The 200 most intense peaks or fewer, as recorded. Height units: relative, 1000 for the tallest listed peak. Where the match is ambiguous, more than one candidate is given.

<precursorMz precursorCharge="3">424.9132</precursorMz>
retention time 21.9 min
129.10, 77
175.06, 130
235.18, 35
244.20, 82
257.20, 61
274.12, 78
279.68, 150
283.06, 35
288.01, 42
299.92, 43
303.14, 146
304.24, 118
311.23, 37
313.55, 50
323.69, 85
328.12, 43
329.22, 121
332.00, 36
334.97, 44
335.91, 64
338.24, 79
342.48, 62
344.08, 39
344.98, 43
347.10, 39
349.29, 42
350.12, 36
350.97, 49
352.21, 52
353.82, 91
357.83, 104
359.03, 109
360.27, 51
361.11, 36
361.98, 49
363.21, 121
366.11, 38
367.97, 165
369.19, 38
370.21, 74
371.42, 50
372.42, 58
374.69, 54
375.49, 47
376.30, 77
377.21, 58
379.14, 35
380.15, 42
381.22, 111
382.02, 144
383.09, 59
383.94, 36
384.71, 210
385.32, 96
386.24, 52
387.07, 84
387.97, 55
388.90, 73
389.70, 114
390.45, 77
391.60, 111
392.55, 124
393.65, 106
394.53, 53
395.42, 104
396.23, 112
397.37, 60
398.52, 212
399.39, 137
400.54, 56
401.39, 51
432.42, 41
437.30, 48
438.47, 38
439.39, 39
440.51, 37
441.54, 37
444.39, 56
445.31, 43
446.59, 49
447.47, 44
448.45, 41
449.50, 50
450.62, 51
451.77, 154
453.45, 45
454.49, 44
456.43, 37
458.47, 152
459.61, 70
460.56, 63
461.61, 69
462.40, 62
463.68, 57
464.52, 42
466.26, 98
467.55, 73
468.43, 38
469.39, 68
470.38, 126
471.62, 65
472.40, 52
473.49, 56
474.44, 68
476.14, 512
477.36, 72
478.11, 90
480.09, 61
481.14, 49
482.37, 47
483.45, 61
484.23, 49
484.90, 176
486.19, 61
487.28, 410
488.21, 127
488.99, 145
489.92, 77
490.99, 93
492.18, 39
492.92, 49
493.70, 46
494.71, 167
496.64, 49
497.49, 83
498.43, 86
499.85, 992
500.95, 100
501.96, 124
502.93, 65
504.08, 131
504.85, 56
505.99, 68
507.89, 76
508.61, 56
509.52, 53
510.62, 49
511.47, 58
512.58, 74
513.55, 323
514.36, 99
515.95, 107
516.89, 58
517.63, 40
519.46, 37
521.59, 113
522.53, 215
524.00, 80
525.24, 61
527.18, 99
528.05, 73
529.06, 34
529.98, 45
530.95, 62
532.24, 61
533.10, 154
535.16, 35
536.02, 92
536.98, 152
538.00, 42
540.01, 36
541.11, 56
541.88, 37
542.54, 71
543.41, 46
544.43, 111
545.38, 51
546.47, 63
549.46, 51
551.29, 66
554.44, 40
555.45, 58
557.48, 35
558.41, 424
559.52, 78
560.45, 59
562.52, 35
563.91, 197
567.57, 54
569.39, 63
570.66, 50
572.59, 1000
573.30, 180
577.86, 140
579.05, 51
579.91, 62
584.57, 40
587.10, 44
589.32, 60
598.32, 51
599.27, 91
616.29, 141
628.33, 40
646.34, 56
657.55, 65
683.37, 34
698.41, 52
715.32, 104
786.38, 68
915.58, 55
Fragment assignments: 175.06 [y1+] | 244.20 [b4++ or y4++] | 279.68 [y5++] | 303.14 [y2+] | 329.22 [y6++] | 384.71 [b7-H2O++ or y7-H2O++] | 458.47 [y8++] | 487.28 [b4+ or y4+] | 522.53 [y9++] | 558.41 [y5+] | 559.52 [y5+ iso1] | 572.59 [y10++] | 616.29 [b5+] | 715.32 [b6+]
Peptide candidates:
1. KTQEEVAALKR (almost certain, 99%)
Modifications: none | Calculated monoisotopic mass: 1271.7197 Da | Precursor error: -1.6 ppm | Explained intensity: 19% | Cleavages seen: 7 of 10 | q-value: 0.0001 | Residues whose order the peaks leave open: A7-L9

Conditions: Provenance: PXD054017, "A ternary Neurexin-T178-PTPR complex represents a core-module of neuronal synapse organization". The study's record names Mus musculus and Rattus norvegicus. Sample details: material: brain membrane fraction; genotype: NRX3 knockout; treatment: affinity purification with anti-NRX3; method: Orbitrap Elite, CID top10. Cleavage enzyme: trypsin. Fragmentation type: CID. Fragments were measured at unit resolution, so match them within 0.5 m/z.